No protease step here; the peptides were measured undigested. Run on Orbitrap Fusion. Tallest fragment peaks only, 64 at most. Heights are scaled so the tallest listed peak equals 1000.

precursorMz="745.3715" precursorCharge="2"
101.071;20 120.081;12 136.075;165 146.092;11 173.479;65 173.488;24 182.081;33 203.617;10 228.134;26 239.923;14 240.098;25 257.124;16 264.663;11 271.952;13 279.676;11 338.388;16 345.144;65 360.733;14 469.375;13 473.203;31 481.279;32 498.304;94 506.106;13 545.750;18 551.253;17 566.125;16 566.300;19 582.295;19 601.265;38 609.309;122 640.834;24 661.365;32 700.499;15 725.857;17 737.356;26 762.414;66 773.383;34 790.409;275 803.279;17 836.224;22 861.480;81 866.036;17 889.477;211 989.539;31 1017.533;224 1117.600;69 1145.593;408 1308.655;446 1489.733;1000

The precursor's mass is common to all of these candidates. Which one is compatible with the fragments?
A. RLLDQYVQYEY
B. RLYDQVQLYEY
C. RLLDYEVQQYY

C
Number of matched b and y ions: 3 for A, 2 for B and 11 for C.

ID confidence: 0.99
What each peak is:
- y1, 182.081
- y2, 345.144
- y3, 473.203
- y4, 601.265
- b4, 498.304
- b5, 661.365
- b6, 790.409
- b7, 889.477
- b8, 1017.533
- b9, 1145.593
- b10, 1308.655
- b4-NH3, 481.279
- b6-NH3, 773.383
- a6, 762.414
- a7, 861.480
- a8, 989.539
- a9, 1117.600
- precursor, 1489.733
- internal VQ, 228.134
- internal QQ, 257.124
- imm Q, 101.071
- imm Y, 136.075